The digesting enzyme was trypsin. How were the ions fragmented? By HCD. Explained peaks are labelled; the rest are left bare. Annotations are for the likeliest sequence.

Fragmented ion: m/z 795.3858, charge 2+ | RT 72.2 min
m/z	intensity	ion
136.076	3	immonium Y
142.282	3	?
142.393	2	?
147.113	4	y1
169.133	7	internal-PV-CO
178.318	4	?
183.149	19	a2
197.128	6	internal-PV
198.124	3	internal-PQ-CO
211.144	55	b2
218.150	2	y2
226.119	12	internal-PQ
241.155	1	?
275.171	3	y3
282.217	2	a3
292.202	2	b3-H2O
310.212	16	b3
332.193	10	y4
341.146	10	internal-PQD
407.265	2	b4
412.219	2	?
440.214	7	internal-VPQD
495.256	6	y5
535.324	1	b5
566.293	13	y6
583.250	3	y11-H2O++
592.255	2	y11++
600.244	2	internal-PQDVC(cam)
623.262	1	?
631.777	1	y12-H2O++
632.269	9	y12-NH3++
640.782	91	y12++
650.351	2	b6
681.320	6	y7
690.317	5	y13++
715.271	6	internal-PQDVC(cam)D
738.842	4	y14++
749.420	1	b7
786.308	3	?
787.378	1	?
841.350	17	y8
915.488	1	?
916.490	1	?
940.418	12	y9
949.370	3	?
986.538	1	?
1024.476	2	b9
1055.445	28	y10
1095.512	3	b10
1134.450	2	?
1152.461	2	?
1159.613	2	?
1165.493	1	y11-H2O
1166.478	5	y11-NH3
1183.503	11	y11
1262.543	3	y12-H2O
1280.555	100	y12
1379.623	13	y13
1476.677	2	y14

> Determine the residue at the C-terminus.
K, that is, lysine.

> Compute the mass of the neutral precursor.
1588.757 Da, which is the difference m/z − 1.00728 multiplied by 2.

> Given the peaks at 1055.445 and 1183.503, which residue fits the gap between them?
gap=128.058; residue=glutamine (Q); residue mass=128.059

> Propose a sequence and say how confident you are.
LPVPQDVC(cam)DAYGGAK 0.99